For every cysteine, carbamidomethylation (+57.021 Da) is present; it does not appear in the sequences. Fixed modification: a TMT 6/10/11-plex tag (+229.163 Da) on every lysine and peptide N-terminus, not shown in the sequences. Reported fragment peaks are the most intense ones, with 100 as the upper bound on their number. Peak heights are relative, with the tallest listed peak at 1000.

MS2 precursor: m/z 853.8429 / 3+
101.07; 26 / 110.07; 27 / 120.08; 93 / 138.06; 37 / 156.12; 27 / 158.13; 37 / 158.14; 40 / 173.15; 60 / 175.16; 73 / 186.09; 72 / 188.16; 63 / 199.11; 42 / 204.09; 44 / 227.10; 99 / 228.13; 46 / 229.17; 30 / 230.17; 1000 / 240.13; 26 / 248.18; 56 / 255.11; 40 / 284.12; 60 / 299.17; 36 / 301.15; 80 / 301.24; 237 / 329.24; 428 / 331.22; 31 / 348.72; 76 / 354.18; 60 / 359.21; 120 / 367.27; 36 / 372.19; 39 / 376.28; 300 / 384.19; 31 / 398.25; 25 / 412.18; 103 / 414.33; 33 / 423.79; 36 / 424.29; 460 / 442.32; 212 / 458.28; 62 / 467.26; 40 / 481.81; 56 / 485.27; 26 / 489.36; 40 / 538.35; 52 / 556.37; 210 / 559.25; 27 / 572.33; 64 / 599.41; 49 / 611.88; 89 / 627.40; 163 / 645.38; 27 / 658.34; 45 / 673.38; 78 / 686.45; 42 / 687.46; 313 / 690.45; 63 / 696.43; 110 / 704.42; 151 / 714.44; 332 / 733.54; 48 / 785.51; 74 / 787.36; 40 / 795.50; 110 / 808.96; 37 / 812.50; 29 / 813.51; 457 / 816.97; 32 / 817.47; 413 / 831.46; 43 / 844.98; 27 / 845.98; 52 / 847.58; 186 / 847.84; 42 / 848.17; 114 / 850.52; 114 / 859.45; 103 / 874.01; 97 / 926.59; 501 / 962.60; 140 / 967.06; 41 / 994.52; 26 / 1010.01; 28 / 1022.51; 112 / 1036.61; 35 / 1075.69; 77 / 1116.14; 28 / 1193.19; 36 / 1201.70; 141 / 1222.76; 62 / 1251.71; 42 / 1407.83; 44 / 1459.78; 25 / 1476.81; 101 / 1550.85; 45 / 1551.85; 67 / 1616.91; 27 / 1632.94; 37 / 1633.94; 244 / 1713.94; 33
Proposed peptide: VLNASVIPEGQFIDNKK
Confidence in the match: secure
Mods: only the fixed ones
Molecular formula: C108[13C]12H198N25[15N]3O32
Theoretical neutral mass: 2558.5041 Da
Bond coverage: 14 of 16
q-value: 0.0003
Neutral mass: 2558.507 Da
Order not fixed by the main ion series: P8-E9, G10-Q11
Peak labels: Imm-Q (101.07) | Imm-F (120.08) | internal NA (186.09) | internal PE-CO (199.11) | internal PE (227.10) | internal LN (228.13) | tag ion (230.17) | internal PEG (284.12) | internal LNA (299.17) | a1 (301.24) | b1 (329.24) | y2++ (367.27) | internal NASV (372.19) | y1 (376.28) | internal PEGQ (412.18) | a2 (414.33) | y3++ (424.29) | b2 (442.32) | y4++ (481.81) | y5++ (538.35) | b3 (556.37) | internal PEGQF (559.25) | a4 (599.41) | y6++ (611.88) | b4 (627.40) | a5 (686.45) | b5-H2O (696.43) | y8++ (704.42) | b5 (714.44) | y2 (733.54) | a6 (785.51) | b6-H2O (795.50) | y10-NH3++ (808.96) | b6 (813.51) | y10++ (817.47) | y3 (847.58) | precursor-H2O+++ (847.84) | precursor-NH3+++ (848.17) | y11++ (874.01) | b7 (926.59) | y4 (962.60) | y13++ (967.06) | y5 (1075.69) | y16++ (1116.14) | y6 (1222.76) | y8 (1407.83) | y10-NH3 (1616.91) | y10 (1633.94)

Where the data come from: The sample derives from Oreochromis niloticus niloticus. Digestion: trypsin. Peptides were fragmented with HCD and the spectra were recorded on Q Exactive.